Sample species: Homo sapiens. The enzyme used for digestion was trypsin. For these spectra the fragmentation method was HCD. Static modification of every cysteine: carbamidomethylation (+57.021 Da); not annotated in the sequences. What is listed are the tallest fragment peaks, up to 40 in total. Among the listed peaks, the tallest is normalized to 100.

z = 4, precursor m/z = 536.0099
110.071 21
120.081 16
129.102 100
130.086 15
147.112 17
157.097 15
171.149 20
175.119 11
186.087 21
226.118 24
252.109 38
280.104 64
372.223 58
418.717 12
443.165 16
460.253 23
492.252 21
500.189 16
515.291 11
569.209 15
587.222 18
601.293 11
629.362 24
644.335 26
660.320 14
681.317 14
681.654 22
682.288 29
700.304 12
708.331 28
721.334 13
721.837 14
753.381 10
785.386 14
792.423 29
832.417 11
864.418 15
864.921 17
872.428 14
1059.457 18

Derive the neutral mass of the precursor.
2140.010 Da, which is the difference m/z − 1.00728 multiplied by 4.

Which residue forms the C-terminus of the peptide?
The residue is lysine (K).

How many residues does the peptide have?
19 residues.

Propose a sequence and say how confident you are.
VGGAEGTKLDDDFKEM(+15.99)ERK - firm

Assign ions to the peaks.
147.112 (y1) | 708.331 (y5) | 418.717 (y6^2+) | 492.252 (y7^2+) | 721.334 (y11^2+) | 785.386 (y12^2+) | 864.418 (y14^2+) | 681.317 (y18^3+) | 157.097 (b2) | 130.086 (y1-17) | 515.291 (y4-64) | 644.335 (y5-64) | 460.253 (y7-64^2+) | 753.381 (y12-64^2+) | 832.417 (y14-64^2+) | 129.102 (a2) | 186.087 (GGA internal) | 120.081 (imm F) | 681.654 (y18^3+ 13C) | 721.837 (y11^2+ 13C) | 864.921 (y14^2+ 13C)

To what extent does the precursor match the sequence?
Calc. m/z 536.0099, error -0.1 ppm.

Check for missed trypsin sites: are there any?
missed=3; after K8, K14 and R18.

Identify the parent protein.
Endophilin-A1 (SH3GL2, Q99962), residues 21 to 39.